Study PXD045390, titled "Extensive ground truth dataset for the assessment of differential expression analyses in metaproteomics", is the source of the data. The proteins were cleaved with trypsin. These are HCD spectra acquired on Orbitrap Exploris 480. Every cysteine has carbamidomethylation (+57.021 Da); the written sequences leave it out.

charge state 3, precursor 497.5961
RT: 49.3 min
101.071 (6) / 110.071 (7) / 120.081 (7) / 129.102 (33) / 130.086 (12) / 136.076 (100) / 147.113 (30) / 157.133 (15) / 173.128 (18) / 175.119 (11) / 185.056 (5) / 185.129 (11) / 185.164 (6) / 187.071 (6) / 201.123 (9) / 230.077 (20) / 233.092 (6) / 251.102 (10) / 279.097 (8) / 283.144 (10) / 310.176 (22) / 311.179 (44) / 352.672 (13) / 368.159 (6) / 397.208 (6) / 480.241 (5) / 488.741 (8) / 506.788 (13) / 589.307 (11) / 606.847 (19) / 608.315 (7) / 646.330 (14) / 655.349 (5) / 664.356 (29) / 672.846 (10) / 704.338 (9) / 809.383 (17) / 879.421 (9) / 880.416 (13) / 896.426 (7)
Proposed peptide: YDSIHGRFPATVK
ID confidence: high, 90%
Modifications: none | Formula: C68H103N19O19 | Calculated mass: 1489.7678 Da | Error: -0.9 ppm | Matched intensity: 50% | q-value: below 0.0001
Fragment assignments:
136.076 Y immonium
129.102 y1-H2O
147.113 y1
664.356 y12²⁺
606.847 y11²⁺
506.788 y9²⁺
130.086 y1-NH3
672.846 b12²⁺
251.102 a2
201.123 y4-NH3²⁺
279.097 b2
488.741 b8²⁺
120.081 F immonium
110.071 H immonium
655.349 y12-H2O²⁺